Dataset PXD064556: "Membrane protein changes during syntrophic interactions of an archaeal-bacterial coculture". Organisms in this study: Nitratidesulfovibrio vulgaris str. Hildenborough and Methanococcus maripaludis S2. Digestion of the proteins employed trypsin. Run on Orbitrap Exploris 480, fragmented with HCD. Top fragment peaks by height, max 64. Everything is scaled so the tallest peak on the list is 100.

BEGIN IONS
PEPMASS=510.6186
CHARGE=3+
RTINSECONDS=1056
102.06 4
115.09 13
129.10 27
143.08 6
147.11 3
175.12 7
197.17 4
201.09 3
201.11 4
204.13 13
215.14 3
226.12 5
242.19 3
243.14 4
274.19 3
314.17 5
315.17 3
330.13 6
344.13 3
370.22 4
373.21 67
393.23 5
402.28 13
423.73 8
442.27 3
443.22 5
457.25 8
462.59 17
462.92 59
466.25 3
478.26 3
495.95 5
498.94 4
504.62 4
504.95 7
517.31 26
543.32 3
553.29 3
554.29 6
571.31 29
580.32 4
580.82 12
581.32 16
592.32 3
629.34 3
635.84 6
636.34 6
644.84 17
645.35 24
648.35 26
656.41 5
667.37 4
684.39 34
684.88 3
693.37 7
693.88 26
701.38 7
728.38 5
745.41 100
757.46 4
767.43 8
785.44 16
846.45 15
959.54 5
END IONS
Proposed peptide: KLEAELTPMDKVR (prob. 99%)
Molecular formula: C66H116N18O21S | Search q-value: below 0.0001 | Observed mass: 1528.834 Da
Assignments: 102.06 Imm-E, 175.12 y1, 201.09 int. EA, 215.14 int. LT, 242.19 b2, 243.14 int. LE, 274.19 y2, 314.17 int. LEA, 330.13 int. EAE, 344.13 int. PMD, 373.21 y6^2, 393.23 b7^2, 402.28 y3, 423.73 y7^2, 442.27 b4, 443.22 int. LEAE, 504.62 parent-H2O^3, 504.95 parent-NH3^3, 517.31 y4, 543.32 a5, 553.29 b5-H2O, 554.29 b5-NH3, 571.31 b5, 580.32 y10^2, 635.84 y11-H2O^2, 636.34 y11-H2O^2 13C, 644.84 y11^2, 645.35 y11^2 13C, 648.35 y5, 667.37 b6-NH3, 684.39 b6, 701.38 y12^2, 728.38 y6-NH3, 745.41 y6, 767.43 b7-H2O, 785.44 b7, 846.45 y7, 959.54 y8